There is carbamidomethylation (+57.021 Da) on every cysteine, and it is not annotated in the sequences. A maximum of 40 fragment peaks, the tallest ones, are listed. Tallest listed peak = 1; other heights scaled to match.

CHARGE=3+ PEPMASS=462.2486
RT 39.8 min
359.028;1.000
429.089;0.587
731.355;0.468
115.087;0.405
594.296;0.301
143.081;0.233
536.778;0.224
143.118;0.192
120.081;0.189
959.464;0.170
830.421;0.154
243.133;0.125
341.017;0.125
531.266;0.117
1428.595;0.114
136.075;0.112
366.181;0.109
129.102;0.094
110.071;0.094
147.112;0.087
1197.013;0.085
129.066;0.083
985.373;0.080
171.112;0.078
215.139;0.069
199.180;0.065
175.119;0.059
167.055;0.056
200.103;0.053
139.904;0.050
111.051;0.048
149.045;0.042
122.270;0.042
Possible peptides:
* AAGILEVHTNGFR, 0.99
Modified residues: none | Chemical formula: C61H97N19O18 | Precursor mass error: -1.4 ppm | Share of listed intensity explained: 53% | Bond coverage: 8 of 12 | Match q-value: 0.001 | Neutral mass: 1383.724 Da | Order not shown by the fragments: T9-F12
Peak annotations: 110.071 -> imm(H), 115.087 -> a2, 120.081 -> imm(F), 129.066 -> int AG, 143.081 -> b2, 143.118 -> int GI-CO, 171.112 -> int GI, 175.119 -> y1, 200.103 -> b3, 215.139 -> int LE-CO, 243.133 -> int LE, 366.181 -> y6^2, 536.778 -> y9^2, 594.296 -> y5, 731.355 -> y6, 830.421 -> y7, 959.464 -> y8

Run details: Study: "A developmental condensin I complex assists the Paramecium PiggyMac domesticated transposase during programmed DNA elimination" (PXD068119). Sample source (organism): Paramecium tetraurelia. The proteins had been digested by trypsin. Note that the instrument was timsTOF Pro 2.